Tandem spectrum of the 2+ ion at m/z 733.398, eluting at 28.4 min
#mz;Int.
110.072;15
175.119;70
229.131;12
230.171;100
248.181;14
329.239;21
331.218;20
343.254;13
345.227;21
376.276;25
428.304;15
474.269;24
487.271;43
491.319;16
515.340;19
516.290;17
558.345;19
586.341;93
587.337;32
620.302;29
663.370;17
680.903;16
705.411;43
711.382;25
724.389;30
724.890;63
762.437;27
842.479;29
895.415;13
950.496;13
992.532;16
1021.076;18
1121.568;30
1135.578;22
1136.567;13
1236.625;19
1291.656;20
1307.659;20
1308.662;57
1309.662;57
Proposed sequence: [+229.1629]-TGQFVTEEVAR
Probability correct: 0.99
Other candidates: n/a
Monoisotopic mass: 1464.7775 Da; Explained intensity: 40%; Bond coverage: 7 of 10; Source protein: Saccharopine dehydrogenase-like oxidoreductase (Sccpdh, Q6AY30); Residues: 19-29; Measured neutral mass: 1464.781 Da
Interpreted peaks: 175.119 is y1+, 229.131 is y2-NH3+, 230.171 is whole tag, 331.218 is b1+, 345.227 is y3+, 474.269 is y4+, 663.370 is b4+, 724.389 is p-H2O++, 724.890 is p-NH3++, 762.437 is b5+, 950.496 is y8+, 992.532 is b7+, 1121.568 is b8+, 1135.578 is y10+

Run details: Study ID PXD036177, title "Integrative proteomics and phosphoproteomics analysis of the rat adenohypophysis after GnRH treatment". Sample species: Rattus norvegicus. Protein digestion was performed with trypsin. Fragmentation: HCD; instrument: Q Exactive HF.